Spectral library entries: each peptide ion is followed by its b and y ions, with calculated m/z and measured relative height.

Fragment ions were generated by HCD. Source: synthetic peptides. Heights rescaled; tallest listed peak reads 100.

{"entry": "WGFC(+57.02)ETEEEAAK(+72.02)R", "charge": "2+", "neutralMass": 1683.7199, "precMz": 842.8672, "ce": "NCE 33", "masses": [175.119, 244.108, 391.176, 446.272, 517.309, 646.352, 775.394, 904.437, 1005.485, 1134.527, 1498.648], "heights": [33, 61, 22, 28, 32, 31, 53, 53, 100, 72, 17], "ion": ["y1", "b2", "b3", "y3", "y4", "y5", "y6", "y7", "y8", "y9", "y12"]}

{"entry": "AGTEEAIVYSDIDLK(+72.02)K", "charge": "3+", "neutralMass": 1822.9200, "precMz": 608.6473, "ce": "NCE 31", "masses": [129.066, 147.113, 230.114, 344.716, 347.229, 359.156, 445.745, 460.313, 488.199, 527.277, 559.236, 575.340, 633.353, 672.320, 688.424, 733.393, 771.388, 803.451, 890.483, 934.452, 1021.484, 1053.546, 1136.511, 1152.615, 1265.699, 1364.622], "heights": [10, 45, 14, 3, 76, 7, 2, 46, 15, 12, 51, 97, 4, 71, 51, 1, 24, 53, 100, 4, 1, 65, 1, 7, 1, 1], "ion": ["b2", "y1", "b3", "y5 2+", "y2", "b4", "y7 2+", "y3", "b5", "y8 2+", "b6", "y4", "y10 2+", "b7", "y5", "y12 2+", "b8", "y6", "y7", "b9", "b10", "y8", "b11", "y9", "y10", "b13"]}

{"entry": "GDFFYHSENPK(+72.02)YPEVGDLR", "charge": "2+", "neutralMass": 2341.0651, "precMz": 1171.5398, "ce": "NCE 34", "masses": [175.119, 288.203, 320.124, 460.251, 467.193, 559.320, 767.315, 785.415, 948.479, 1097.432, 1245.647, 1359.690, 1488.733, 1575.765, 1712.824], "heights": [66, 100, 43, 11, 12, 13, 23, 62, 18, 11, 58, 10, 8, 13, 11], "ion": ["y1", "y2", "b3", "y4", "b4", "y5", "b6", "y7", "y8", "b9", "y10", "y11", "y12", "y13", "y14"]}